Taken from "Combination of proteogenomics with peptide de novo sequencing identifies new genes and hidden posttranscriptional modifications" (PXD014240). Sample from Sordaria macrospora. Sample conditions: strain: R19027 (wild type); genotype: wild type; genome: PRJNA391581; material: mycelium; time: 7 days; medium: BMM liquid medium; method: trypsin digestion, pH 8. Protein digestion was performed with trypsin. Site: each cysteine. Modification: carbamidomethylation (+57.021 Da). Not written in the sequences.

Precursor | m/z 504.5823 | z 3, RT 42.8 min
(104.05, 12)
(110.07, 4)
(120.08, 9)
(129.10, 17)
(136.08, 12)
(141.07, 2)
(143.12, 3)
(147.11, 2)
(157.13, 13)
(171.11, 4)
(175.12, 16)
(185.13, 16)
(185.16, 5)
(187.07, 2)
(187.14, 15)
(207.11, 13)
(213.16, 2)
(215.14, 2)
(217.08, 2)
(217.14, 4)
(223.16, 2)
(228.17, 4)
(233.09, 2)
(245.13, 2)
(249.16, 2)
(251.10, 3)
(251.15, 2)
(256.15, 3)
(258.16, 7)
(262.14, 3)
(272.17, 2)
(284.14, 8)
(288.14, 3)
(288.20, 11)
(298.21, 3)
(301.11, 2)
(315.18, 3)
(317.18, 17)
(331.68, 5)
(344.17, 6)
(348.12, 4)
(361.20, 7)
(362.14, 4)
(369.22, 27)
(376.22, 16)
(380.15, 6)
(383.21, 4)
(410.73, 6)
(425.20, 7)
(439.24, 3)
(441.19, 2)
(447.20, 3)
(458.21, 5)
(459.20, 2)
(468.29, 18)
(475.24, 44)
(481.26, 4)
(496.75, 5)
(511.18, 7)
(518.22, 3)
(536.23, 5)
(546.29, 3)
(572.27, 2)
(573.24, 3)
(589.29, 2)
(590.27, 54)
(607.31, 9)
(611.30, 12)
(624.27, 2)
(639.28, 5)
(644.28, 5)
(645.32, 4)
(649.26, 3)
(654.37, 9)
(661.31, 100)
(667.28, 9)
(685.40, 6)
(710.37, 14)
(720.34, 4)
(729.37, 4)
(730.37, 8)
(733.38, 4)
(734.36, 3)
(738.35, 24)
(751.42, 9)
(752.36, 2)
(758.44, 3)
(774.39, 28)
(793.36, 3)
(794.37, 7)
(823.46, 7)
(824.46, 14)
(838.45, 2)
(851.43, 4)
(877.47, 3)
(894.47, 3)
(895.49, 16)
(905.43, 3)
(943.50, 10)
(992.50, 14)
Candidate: VKYSEMLADNWR (99%)
Modifications: none | Chemical formula: C67H102N18O20S | Calculated mass: 1510.7238 Da | Precursor error: +0.8 ppm | Backbone bonds with an ion: 8 of 11 | From protein: Sorting nexin MVP1 (SMACR_02076, A0A8S8ZVA5) | Organism: Sordaria macrospora | Order taken from the database: V1-K2, Y3-E5
Ion assignments: 175.12 = y1+ | 361.20 = y2+ | 475.24 = y3+ | 590.27 = y4+ | 661.31 = y5+ | 774.39 = y6+ | 905.43 = y7+ | 228.17 = b2+ | 607.31 = b5+ | 738.35 = b6+ | 851.43 = b7+ | 344.17 = y2-NH3+ | 458.21 = y3-NH3+ | 573.24 = y4-NH3+ | 644.28 = y5-NH3+ | 589.29 = b5-H2O+ | 720.34 = b6-H2O+ | 157.13 = internal LA-CO | 185.13 = internal LA | 187.07 = internal AD | 217.08 = internal SE | 217.14 = internal ML-CO | 233.09 = internal YS-H2O | 245.13 = internal ML | 251.10 = internal YS | 301.11 = internal ADN | 348.12 = internal SEM | 362.14 = internal YSE-H2O | 380.15 = internal YSE | 511.18 = internal YSEM | 104.05 = immonium M | 136.08 = immonium Y
Likely interfering peptide: LGSPWVPPR (2+, m/z 504.78): 171.11 = b2+ | 369.22 = y3+ | 468.29 = y4+ | 654.37 = y5+ | 751.42 = y6+